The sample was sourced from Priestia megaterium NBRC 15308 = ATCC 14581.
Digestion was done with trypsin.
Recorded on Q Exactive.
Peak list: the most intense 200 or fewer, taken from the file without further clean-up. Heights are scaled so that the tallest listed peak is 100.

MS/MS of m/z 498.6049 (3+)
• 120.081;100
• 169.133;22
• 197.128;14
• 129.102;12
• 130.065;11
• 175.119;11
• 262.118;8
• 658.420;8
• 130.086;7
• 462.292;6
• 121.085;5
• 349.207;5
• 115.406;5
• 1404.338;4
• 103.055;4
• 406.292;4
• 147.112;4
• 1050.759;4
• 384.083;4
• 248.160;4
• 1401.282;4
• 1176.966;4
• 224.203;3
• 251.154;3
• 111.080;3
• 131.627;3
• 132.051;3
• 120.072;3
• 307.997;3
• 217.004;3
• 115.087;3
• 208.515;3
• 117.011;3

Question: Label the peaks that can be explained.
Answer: 147.112 y1 | 248.160 y2 | 349.207 y3 | 462.292 y4 | 262.118 b2 | 129.102 y1-18 | 130.086 y1-17 | 169.133 int(PV-28) | 197.128 int(PV) | 120.081 Imm-F | 121.085 Imm-F+i

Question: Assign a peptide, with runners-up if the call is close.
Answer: FNLQEGFPVLTTK (high, 99%)

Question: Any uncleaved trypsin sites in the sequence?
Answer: Missed sites: 0.

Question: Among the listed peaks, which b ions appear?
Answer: b2.

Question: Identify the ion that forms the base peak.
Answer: The m/z 120.081 peak is Imm-F, meaning the immonium ion of phenylalanine.

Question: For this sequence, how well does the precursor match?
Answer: By calculation the m/z is 498.6048, which means an error of +0.2 ppm.